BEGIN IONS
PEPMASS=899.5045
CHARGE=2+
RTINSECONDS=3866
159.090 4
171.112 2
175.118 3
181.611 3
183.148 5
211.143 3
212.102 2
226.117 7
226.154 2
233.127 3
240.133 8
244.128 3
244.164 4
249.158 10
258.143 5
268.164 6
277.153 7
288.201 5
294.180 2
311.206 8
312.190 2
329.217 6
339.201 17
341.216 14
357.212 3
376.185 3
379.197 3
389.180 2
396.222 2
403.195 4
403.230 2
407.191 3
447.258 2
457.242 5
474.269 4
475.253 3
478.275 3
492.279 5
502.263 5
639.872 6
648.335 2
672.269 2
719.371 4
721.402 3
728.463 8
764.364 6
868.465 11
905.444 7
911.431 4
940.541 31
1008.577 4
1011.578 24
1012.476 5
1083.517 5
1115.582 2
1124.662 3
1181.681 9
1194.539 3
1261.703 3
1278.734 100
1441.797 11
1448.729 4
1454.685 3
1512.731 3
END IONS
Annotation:
* 175.118 = y1 +R
* 288.201 = y2 +L
* 728.463 = y6
* 940.541 = y8 +PD
* 1011.578 = y9 +A
* 1124.662 = y10 +I
* 1181.681 = y11 +G
* 1278.734 = y12 +P
* 639.872 = y12(2+)
* 1441.797 = y13 +Y
* 721.402 = y13(2+)
* 171.112 = b2 +LG
* 258.143 = b3 +S
* 357.212 = b4 +V
* 1261.703 = y12-NH3
* 240.133 = b3-H2O
* 339.201 = b4-H2O
* 502.263 = b5-H2O
* 329.217 = a4
* 226.117 = internal-GSV-H2O
* 244.128 = internal-GSV
* 268.164 = internal-PGI
* 407.191 = internal-GSVY
Best hit: LGSVYPGIAPDVVEILR
ID confidence: very high, 99%
Lower-ranked matches: none
Molecular formula: C83H136N20O24
Theoretical neutral mass: 1797.0036 Da
Precursor mass error: -5.1 ppm
Explained intensity: 60%
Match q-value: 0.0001
Observed mass: 1796.994 Da
Stretches of unproven order: L1-G2, P10-D11, V12-I15

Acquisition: Protein cleavage by trypsin. Measured on Orbitrap Fusion Lumos (HCD).